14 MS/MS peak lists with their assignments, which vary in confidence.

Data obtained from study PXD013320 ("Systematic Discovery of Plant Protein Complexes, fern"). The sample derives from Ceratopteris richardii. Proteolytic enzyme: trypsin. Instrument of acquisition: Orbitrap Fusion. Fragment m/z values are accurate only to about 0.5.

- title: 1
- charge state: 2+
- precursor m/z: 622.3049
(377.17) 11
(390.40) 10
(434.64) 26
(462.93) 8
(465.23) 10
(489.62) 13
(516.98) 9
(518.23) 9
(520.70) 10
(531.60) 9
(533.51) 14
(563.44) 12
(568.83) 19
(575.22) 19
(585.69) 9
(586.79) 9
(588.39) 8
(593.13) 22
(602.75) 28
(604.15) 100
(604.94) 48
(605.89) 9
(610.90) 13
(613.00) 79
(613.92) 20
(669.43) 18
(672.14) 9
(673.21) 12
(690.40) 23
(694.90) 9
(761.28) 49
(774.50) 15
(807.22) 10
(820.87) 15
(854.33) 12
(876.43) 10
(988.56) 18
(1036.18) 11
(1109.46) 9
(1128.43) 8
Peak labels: 390.40 = y3; 465.23 = b5-H2O; 518.23 = y4; 575.22 = y5; 613.00 = prec-H2O++; 669.43 = b7; 673.21 = y6-NH3; 690.40 = y6; 761.28 = y7; 854.33 = b9; 988.56 = y9
Candidates:
1. PSANLADGQQSR (99%)

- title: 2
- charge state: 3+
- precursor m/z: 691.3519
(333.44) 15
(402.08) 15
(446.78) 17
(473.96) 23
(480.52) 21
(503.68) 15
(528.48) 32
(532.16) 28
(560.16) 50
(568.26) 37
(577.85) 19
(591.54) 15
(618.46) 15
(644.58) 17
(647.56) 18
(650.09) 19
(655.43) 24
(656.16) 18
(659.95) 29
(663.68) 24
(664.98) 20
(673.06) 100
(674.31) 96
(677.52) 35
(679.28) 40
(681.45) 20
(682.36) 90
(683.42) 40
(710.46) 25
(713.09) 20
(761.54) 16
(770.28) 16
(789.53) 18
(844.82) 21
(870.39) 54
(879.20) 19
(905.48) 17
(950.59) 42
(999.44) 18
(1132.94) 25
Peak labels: 333.44 = y3; 568.26 = y12++; 647.56 = b14++; 770.28 = b17++; 870.39 = b19++; 950.59 = y10
Candidates:
1. MASLTAGAFSPSATASSSLSVK picked at isotope +1 (60%)

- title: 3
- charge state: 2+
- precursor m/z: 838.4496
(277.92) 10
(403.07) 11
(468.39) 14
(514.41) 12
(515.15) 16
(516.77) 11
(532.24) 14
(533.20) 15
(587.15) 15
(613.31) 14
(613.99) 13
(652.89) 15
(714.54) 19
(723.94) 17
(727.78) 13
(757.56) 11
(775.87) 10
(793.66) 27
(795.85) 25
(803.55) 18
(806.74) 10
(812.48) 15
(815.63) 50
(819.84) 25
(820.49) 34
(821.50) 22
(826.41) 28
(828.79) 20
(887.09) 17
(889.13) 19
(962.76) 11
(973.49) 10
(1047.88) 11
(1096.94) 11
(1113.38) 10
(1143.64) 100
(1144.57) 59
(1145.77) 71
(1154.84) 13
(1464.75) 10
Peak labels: 514.41 = b5-H2O; 532.24 = b5; 812.48 = y7; 828.79 = prec-H2O++; 962.76 = b9; 1143.64 = y10; 1144.57 = y10 M+1
Candidates:
1. SIM(+15.99)LAPYAVDPVLNR picked at isotope +1 (30%)

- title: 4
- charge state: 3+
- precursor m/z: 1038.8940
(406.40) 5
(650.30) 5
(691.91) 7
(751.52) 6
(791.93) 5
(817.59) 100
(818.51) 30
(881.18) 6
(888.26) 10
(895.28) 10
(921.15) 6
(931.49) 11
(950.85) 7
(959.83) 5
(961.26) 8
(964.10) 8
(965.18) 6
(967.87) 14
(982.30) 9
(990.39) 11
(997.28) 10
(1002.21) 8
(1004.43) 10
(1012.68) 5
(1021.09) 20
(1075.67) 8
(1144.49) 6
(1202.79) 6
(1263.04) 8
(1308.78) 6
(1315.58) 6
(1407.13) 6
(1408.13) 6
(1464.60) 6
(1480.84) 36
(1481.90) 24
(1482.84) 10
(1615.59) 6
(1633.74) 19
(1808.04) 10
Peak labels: 691.91 = y13++; 817.59 = y16++; 895.28 = y17++; 931.49 = b18++; 1004.43 = b19++; 1144.49 = y22++; 1480.84 = b14; 1481.90 = b14 M+1; 1633.74 = y16
Candidates:
1. VVVSTDLLALTVLRPPGEFGADM(+15.99)VVGSAQR picked at isotope +1 (35%)

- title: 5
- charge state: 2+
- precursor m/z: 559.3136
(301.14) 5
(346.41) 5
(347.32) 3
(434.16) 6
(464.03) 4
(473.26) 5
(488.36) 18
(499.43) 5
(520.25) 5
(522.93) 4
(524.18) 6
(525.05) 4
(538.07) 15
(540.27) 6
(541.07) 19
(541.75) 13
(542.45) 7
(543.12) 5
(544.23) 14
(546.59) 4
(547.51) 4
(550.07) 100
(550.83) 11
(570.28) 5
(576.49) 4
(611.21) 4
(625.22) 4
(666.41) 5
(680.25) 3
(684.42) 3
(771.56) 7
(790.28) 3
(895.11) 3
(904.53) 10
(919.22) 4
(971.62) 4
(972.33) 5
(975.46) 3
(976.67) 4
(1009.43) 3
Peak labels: 301.14 = b4; 434.16 = y4; 488.36 = y10++; 547.51 = y5; 550.07 = prec-H2O++; 666.41 = b8-H2O; 684.42 = b8; 904.53 = y9; 971.62 = b11; 975.46 = y10
Candidates:
1. AAASGNVITVSK (99%)

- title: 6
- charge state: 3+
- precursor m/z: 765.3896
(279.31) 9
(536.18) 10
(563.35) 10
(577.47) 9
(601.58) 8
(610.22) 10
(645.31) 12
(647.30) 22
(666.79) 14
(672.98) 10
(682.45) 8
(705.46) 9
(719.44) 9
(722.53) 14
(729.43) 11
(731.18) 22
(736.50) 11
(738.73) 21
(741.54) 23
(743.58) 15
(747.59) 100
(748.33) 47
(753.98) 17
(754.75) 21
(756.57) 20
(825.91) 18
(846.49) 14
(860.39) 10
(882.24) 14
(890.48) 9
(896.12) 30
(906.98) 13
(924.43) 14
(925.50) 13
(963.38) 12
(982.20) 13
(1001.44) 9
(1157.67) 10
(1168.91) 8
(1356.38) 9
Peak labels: 645.31 = y7; 647.30 = b13++; 860.39 = b9 or b18++; 896.12 = b19++; 924.43 = b20++; 1001.44 = y11
Candidates:
1. TPSLVAFSGGDM(+15.99)LVGEAAAGISAR picked at isotope +1 (50%)

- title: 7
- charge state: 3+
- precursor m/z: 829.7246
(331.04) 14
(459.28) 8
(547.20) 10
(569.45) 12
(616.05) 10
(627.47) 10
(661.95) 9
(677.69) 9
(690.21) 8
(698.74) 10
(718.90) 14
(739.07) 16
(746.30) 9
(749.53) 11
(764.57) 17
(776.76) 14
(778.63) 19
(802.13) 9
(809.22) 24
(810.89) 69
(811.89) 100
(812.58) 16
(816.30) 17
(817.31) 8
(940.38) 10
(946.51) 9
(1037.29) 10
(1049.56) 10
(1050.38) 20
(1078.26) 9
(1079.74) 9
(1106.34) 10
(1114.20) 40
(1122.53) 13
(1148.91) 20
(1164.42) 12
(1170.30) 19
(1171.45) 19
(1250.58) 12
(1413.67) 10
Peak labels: 331.04 = y3; 459.28 = y4; 718.90 = b12++; 816.30 = y7-H2O; 817.31 = y7-H2O M+1; 946.51 = y8-NH3; 1049.56 = y18-H2O++; 1050.38 = y9; 1114.20 = b19++
Candidates:
1. LQENMAVFDFQLSEEDMQAIK picked at isotope +1 (90%)

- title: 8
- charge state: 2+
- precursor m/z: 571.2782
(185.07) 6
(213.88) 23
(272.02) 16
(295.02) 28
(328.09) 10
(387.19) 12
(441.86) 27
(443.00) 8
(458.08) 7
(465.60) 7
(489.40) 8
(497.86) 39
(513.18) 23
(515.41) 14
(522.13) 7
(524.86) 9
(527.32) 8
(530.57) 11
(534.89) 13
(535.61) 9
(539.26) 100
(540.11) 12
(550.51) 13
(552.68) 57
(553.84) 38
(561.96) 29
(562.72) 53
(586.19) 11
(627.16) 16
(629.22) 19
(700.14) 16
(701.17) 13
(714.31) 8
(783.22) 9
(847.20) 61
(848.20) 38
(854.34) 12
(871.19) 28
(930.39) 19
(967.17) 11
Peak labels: 295.02 = b2; 387.19 = y3; 441.86 = b3; 443.00 = b3 M+1; 458.08 = y4; 513.18 = b4; 515.41 = y5; 627.16 = b5; 629.22 = y6; 700.14 = y7; 847.20 = y8; 848.20 = y8 M+1; 967.17 = b9
Candidates:
1. YMM(+15.99)ANGALVR (99%)

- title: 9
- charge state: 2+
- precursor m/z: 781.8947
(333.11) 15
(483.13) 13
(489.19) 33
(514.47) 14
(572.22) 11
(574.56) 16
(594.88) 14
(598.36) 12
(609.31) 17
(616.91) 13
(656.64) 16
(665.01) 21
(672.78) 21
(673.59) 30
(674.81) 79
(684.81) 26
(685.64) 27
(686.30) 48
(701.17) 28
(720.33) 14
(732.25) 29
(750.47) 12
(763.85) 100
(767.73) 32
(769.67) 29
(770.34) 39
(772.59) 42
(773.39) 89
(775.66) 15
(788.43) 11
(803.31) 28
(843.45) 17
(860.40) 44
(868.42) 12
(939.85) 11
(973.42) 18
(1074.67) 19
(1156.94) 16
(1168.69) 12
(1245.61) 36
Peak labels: 333.11 = y3; 489.19 = b5 or y5; 572.22 = b6-H2O; 594.88 = y12++; 672.78 = y14++; 686.30 = b7-NH3; 772.59 = prec-H2O++; 803.31 = y8; 843.45 = y9-NH3; 860.40 = y9; 973.42 = y10; 1074.67 = y11 or b11; 1245.61 = y13
Candidates:
1. AFVGNTIGQAN(+0.98)GVADK (55%)
2. AFVGNTIGQ(+0.98)ANGVADK (45%)

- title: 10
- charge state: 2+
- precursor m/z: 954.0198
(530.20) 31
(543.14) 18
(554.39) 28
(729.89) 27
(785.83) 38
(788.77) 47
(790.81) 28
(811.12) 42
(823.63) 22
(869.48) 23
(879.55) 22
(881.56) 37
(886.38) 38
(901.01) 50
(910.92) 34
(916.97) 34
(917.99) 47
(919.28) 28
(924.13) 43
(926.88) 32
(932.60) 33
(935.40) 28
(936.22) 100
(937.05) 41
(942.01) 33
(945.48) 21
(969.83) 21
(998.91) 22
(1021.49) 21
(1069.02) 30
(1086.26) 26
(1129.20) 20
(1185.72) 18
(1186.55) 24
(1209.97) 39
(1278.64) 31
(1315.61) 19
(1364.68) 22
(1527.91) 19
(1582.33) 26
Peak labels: 543.14 = b5 or y4; 554.39 = y9++; 1364.68 = y12 or b13
Candidates:
1. ATRTIGSLYTGNERVLR (20%)
2. ISESIVGDQTGVIIFTAR picked at isotope +1 (10%)

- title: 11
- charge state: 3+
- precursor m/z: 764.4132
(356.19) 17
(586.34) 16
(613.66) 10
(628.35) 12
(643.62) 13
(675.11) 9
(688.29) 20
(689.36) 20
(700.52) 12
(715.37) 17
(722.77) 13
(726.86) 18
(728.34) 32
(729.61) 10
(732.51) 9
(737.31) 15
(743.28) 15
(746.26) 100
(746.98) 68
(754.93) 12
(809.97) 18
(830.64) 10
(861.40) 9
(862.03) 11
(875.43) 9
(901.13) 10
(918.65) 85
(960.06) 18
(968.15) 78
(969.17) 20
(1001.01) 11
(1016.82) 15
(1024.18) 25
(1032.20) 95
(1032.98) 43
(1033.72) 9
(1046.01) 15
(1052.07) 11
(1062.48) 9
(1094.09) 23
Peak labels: 356.19 = b3; 715.37 = b6-H2O; 722.77 = y12++; 861.40 = y14++; 918.65 = y15++; 968.15 = y16++; 1032.20 = y17++
Candidates:
1. NLQVDYLDLYLVHFPLATR picked at isotope +1 (90%)

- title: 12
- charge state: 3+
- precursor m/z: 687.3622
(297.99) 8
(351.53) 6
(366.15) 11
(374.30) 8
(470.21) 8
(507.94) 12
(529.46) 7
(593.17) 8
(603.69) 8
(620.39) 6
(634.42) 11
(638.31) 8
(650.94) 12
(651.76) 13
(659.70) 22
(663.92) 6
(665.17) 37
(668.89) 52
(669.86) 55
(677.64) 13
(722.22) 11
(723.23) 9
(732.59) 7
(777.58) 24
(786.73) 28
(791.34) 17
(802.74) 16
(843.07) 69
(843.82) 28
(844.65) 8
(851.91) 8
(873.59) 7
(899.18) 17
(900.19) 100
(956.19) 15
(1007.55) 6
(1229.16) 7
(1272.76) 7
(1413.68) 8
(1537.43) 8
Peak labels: no ion series assigned
Candidates: no confident match

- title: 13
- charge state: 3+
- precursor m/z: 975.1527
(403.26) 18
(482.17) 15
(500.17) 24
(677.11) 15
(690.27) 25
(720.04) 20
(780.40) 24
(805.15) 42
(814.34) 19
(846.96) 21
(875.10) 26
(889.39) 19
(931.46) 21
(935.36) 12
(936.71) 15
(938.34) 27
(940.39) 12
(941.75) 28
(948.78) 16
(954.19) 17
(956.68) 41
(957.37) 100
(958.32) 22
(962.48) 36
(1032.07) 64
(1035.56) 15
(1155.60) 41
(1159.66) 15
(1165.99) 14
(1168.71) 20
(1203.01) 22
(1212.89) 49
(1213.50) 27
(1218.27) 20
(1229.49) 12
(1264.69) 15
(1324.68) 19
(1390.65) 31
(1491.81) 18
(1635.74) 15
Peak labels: 403.26 = y3; 482.17 = y4-H2O; 500.17 = y4; 780.40 = y7-H2O; 805.15 = b14-H2O++; 814.34 = b14++; 1035.56 = b9; 1155.60 = b22++; 1203.01 = b23-H2O++; 1264.69 = b11-NH3; 1324.68 = b25++
Candidates:
1. GEFKEEDTVFVDTEVSALAGGQLPQQK picked at isotope +1 (55%)

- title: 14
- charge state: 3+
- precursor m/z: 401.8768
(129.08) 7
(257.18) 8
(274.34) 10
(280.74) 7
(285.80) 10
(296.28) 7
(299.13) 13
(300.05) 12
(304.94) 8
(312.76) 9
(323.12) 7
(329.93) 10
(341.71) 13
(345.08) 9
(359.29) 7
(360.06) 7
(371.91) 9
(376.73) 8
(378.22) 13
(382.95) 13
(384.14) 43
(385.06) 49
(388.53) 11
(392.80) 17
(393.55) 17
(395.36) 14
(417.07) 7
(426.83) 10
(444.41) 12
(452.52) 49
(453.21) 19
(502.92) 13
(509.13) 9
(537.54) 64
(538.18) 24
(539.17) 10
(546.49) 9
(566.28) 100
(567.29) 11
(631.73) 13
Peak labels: 129.08 = b2; 299.13 = b4; 360.06 = y3; 385.06 = b8-H2O++; 417.07 = y4; 452.52 = y8++; 509.13 = y9++; 537.54 = y10++; 546.49 = y5; 566.28 = y11++
Candidates:
1. AGGLQETEGGKR picked at isotope +1 (99%)